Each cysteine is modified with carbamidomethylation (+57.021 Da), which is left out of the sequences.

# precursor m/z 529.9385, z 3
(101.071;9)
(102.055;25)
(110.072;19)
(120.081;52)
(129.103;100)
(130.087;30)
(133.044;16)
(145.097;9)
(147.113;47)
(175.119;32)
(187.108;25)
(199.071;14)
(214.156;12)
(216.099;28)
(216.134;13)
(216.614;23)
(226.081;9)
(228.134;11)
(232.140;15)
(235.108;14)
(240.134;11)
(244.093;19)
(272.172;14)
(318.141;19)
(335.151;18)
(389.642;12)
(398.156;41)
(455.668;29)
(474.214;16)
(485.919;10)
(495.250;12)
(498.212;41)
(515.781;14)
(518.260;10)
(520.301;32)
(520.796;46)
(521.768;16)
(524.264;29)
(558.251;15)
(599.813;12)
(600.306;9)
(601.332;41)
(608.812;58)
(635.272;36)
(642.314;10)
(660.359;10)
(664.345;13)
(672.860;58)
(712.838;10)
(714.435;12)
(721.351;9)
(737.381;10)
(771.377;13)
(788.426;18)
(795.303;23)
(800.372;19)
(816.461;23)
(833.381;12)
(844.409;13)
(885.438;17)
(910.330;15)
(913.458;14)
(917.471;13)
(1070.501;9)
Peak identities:
* 101.071 = Imm-Q
* 102.055 = Imm-E
* 129.103 = y1-H2O
* 130.087 = y1-NH3
* 147.113 = y1
* 216.099 = a2
* 226.081 = b2-H2O
* 244.093 = b2
* 515.781 = y8++
* 524.264 = parent-NH3+++
* 558.251 = b5
* 599.813 = y10-H2O++
* 600.306 = y10-NH3++
* 608.812 = y10++
* 660.359 = y5
* 664.345 = y11-NH3++
* 672.860 = y11++
* 712.838 = b12-NH3++
* 721.351 = b12++
* 737.381 = y12++
* 788.426 = y6
* 800.372 = b7
* 917.471 = y7
Rank 1: NEKGEIEQERLDK - 50% or NEKGEIEQERIDK - 50%
I/L variants: identical fragment masses.
Neutral mass: 1586.794 Da
Probable co-eluting peptide: FDCHYCR/2 at m/z 529.20, with y1 175.119, y2 335.151, y3 498.212, y4 635.272, y5 795.303, y6 910.330

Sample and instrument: The origin of the sample is Homo sapiens. Sample details: material: brain tissue; clinical group: idiopathic Parkinson's disease. The protease here was trypsin. MS2 spectra: HCD, acquired on Q Exactive HF.